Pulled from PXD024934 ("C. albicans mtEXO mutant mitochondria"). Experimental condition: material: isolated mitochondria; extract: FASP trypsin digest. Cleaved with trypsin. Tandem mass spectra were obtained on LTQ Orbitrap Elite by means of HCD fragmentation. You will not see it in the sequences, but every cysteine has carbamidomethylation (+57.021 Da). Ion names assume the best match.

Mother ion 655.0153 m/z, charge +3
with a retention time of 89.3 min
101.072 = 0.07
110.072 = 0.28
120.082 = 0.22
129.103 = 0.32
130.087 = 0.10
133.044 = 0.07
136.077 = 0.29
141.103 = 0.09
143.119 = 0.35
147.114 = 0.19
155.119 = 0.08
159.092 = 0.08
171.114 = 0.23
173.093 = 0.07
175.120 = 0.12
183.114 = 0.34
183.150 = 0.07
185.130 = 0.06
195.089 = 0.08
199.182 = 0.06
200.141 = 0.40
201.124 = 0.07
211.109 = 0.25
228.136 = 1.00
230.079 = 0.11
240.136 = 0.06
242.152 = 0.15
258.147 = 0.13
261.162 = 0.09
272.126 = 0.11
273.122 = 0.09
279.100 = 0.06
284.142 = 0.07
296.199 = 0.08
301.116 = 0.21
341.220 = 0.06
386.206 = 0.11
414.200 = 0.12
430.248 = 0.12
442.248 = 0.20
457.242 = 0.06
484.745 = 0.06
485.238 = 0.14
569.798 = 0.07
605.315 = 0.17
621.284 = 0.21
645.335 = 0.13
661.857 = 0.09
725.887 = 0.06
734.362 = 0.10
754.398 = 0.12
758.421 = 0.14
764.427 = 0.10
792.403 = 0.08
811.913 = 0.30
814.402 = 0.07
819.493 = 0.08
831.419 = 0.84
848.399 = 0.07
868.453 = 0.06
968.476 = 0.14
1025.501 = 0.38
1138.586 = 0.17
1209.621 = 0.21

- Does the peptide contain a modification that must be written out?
  Yes, as follows: deamidation on N4.

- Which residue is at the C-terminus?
  R = arginine.

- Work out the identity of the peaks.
  - imm H, 110.072
- imm C(cam), 133.044
- internal LG-CO, 143.119
- internal LG, 171.114
- y(1), 175.120
- internal AI, 185.130
- internal GH, 195.089
- a(2), 200.141
- b(2)-NH3, 211.109
- b(2), 228.136
- internal N[Deamidated]GG, 230.079
- internal GAI, 242.152
- internal N[Deamidated]GGA, 301.116
- b(3), 341.220
- y(9)++, 484.745
- y(11)++, 569.798
- y(12)++, 605.315
- y(6), 621.284
- y(13)++, 661.857
- y(15)++, 725.887
- y(7), 734.362
- y(16)++, 754.398
- y(17)++, 811.913
- y(8), 831.419
- y(18)++, 868.453
- y(9), 968.476
- y(10), 1025.501
- y(11), 1138.586
- y(12), 1209.621

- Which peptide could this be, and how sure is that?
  {"LNIN[Deamidated]GGAIALGHPLGCTGAR": "almost certain, 99%"}